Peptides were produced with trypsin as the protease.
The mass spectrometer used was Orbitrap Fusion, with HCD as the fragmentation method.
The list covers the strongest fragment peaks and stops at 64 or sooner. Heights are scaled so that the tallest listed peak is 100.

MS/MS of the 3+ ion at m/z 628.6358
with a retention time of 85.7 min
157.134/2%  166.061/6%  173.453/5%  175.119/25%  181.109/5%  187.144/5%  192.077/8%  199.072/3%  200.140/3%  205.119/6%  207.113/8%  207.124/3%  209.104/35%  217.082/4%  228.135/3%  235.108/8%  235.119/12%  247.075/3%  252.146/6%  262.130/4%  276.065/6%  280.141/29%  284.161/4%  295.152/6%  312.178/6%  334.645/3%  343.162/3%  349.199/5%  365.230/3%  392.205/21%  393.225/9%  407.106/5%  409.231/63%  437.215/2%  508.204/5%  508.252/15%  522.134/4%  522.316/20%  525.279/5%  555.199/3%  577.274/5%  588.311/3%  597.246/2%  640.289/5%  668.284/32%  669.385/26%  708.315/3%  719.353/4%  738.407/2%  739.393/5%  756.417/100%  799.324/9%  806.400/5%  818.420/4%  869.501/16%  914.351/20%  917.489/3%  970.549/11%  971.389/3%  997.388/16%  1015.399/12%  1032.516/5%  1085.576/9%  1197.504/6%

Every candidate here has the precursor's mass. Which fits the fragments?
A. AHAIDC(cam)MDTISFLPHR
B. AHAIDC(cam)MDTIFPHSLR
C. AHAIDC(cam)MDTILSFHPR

The answer is A, AHAIDC(cam)MDTISFLPHR. Tally of matched b and y ions: 20 for A, 15 for B and 17 for C.

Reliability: near certain
Fragment annotation: 175.119 -> y1; 181.109 -> a2; 199.072 -> internal DT-H2O; 205.119 -> y3++; 207.113 -> internal SF-CO; 207.124 -> internal PH-CO; 209.104 -> b2; 217.082 -> internal DT; 235.108 -> internal SF; 235.119 -> internal PH; 247.075 -> internal MD; 252.146 -> a3; 262.130 -> b3-H2O; 276.065 -> internal DC(cam); 280.141 -> b3; 295.152 -> y2-NH3; 312.178 -> y2; 334.645 -> b6++; 365.230 -> a4; 392.205 -> y3-NH3; 393.225 -> b4; 407.106 -> internal DC(cam)M; 409.231 -> y3; 437.215 -> internal HAID; 508.204 -> b9++; 508.252 -> b5; 522.134 -> internal DC(cam)MD; 522.316 -> y4; 640.289 -> a6; 668.284 -> b6; 669.385 -> y5; 738.407 -> y6-H2O; 739.393 -> y6-NH3; 756.417 -> y6; 799.324 -> b7; 869.501 -> y7; 914.351 -> b8; 970.549 -> y8; 997.388 -> b9-H2O; 1015.399 -> b9; 1085.576 -> y9; 1197.504 -> b11-H2O